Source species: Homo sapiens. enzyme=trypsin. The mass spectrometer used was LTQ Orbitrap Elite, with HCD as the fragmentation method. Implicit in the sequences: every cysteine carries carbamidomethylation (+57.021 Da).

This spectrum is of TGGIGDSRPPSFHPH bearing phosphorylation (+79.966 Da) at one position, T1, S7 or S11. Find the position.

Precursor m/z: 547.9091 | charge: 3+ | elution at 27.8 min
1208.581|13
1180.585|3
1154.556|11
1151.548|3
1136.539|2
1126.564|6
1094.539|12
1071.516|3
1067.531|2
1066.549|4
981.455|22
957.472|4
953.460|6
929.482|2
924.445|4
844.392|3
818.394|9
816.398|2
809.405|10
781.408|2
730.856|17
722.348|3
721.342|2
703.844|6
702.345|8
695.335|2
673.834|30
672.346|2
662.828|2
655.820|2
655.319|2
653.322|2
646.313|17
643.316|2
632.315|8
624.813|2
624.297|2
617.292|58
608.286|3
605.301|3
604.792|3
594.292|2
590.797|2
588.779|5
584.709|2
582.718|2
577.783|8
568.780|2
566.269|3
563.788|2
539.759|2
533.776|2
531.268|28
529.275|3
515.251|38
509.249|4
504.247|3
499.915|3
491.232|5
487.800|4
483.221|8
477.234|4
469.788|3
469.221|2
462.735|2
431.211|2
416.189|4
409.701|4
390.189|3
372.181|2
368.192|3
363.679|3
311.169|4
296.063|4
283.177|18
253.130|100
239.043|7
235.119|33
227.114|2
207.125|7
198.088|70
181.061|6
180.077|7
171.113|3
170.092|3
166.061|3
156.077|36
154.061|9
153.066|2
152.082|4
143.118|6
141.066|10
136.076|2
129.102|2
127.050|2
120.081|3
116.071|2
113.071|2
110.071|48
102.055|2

Modification at T1 explains y9++ at 531.268, y11++ at 617.292 and y12++ at 673.834; modification at S7 does not. Modification at T1 explains y9++ at 531.268, y11++ at 617.292 and y12++ at 673.834; modification at S11 does not. The modification lies on T1, hence T[+79.9663]GGIGDSRPPSFHPH.

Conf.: secure, 99%
Peak annotations: imm H = 110.071, imm F = 120.081, b2-H3PO4 = 141.066, internal-GI-CO = 143.118, y1 = 156.077, internal-GI = 171.113, b3-H3PO4 = 198.088, y2-H2O = 235.119, b2 = 239.043, y2 = 253.130, b3 = 296.063, b4-H3PO4 = 311.169, b8-H3PO4++ = 363.679, b5-H3PO4 = 368.192, y3-H2O = 372.181, y3 = 390.189, y7++ = 409.701, internal-GDSR = 416.189, internal-PSFH = 469.221, b6-H3PO4 = 483.221, b11-H3PO4++ = 504.247, p-H3PO4+++ = 515.251, y9++ = 531.268, internal-PPSFH = 566.269, b12-H3PO4++ = 577.783, y10++ = 588.779, y11-H2O++ = 608.286, y11++ = 617.292, b13-H3PO4++ = 646.313, y12++ = 673.834, y13++ = 702.345, y6 = 721.342, y14-NH3++ = 722.348, y14++ = 730.856, y7 = 818.394, y8-NH3 = 957.472, b12-H3PO4 = 1154.556